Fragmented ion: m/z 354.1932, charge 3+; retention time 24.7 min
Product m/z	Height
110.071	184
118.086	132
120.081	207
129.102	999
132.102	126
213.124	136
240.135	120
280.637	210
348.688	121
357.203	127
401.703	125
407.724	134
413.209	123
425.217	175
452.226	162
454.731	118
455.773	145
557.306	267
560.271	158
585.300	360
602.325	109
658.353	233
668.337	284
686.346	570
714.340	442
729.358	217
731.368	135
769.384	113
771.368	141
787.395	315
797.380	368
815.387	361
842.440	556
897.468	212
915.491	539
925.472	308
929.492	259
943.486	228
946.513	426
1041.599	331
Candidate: KEGIREETV - fairly high, 90%
Modifications: none
Precursor error: +1.6 ppm
Explained intensity: 22%
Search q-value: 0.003
Source protein: Proteasome subunit beta type-1 (PSMB1, P20618)
Matched peaks: 842.44 -> b(7)+; 915.49 -> a(8)+; 925.47 -> b(8)-H2O+; 943.49 -> b(8)+; 118.09 -> y(1)+; 357.20 -> b(6)++; 413.21 -> b(7)-NH3++; 348.69 -> b(6)-NH3++; 240.14 -> b(2)-H2O+

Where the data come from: The sample under study is from Homo sapiens. Sample details: material: primary tumor tissue (large intestine); clinical group: colorectal adenocarcinoma; extract: HLA class I peptides (W6/32 immunoprecipitation). Keep in mind that nobody digested this sample with a protease before measuring it. Mass spectrometer: Orbitrap Ascend.